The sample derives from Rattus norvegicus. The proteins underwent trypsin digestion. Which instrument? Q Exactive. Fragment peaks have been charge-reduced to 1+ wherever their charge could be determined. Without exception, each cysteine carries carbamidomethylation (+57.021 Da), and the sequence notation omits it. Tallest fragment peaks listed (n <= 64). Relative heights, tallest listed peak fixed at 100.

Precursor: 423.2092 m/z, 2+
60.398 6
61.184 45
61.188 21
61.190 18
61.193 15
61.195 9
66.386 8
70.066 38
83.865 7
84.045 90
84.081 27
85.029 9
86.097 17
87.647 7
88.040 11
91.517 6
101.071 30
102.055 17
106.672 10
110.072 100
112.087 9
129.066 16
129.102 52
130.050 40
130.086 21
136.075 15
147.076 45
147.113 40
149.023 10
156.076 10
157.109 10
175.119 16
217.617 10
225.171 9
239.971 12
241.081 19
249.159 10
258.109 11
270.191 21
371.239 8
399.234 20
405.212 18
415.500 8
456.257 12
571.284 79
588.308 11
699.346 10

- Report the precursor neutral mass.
  First m/z − 1.00728, then × 2: 844.404 Da.

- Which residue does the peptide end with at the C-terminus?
  Q (glutamine).

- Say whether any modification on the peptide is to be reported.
  No, there is none to report.

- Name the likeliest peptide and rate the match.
  RIEGDQQ
Posterior probability: 99%

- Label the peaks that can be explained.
  84.045 = E-H2O immonium | 571.284 = b5 | 147.076 = y1 | 130.050 = y1-NH3 | 101.071 = Q immonium | 270.191 = b2 | 399.234 = b3 | 86.097 = L/I immonium | 102.055 = E immonium | 129.066 = y1-H2O | 456.257 = b4 | 258.109 = y2-NH3 | 88.040 = D immonium | 699.346 = b6 | 112.087 = R-NH3 immonium | 371.239 = a3

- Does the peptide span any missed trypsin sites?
  n = 1; after R1.

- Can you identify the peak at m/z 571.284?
  Assignment for m/z 571.284: b5, i.e. the first 5 residues (RIEGD), charge 1+.

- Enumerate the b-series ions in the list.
  b2, b3, b4, b5 and b6.

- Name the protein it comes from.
  Tropomodulin 3 (Tmod3, A6I1D5), residues 346 to 352.